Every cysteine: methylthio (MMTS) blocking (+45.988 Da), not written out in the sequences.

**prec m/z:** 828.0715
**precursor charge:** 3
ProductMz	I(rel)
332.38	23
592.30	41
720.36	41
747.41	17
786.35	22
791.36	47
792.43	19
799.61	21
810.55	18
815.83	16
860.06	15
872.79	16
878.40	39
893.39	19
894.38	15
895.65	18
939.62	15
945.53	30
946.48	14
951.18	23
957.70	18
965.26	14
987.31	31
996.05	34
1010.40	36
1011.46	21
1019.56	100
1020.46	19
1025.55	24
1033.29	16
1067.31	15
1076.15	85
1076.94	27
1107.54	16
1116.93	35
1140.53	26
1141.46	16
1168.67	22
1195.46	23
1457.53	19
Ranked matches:
  SYAGINSAFVNAFDFSAQFLGQK [99%]
Mods: none
Elemental formula: C115H164N28O34
Calculated monoisotopic mass: 2481.1965 Da
Bond coverage: 16 of 22
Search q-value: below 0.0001
Measured neutral mass: 2481.193 Da
Order not shown by the fragments: S1-Y2, A3-I5, N6-S7, N11-A12, G21-Q22
What each peak is: 592.30 is y5, 720.36 is y6, 786.35 is y14^2, 791.36 is y7, 792.43 is y7 isotope, 860.06 is y15^2, 872.79 is b17-H2O^2, 878.40 is y8, 893.39 is b9-H2O, 895.65 is y16^2, 996.05 is y18^2, 1010.40 is b10, 1011.46 is b10 isotope, 1019.56 is b19^2, 1025.55 is y9, 1076.15 is b20^2, 1107.54 is y21-H2O^2 or b11-NH3, 1116.93 is y21^2, 1140.53 is y10, 1141.46 is y10 isotope, 1168.67 is b22^2, 1195.46 is b12, 1457.53 is b14

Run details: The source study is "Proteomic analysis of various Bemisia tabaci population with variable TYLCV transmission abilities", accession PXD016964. This sample is of Bemisia tabaci origin. Digestion protease: trypsin. Instrument | LTQ Orbitrap Velos. The fragment scans are low resolution (about ±0.5 m/z).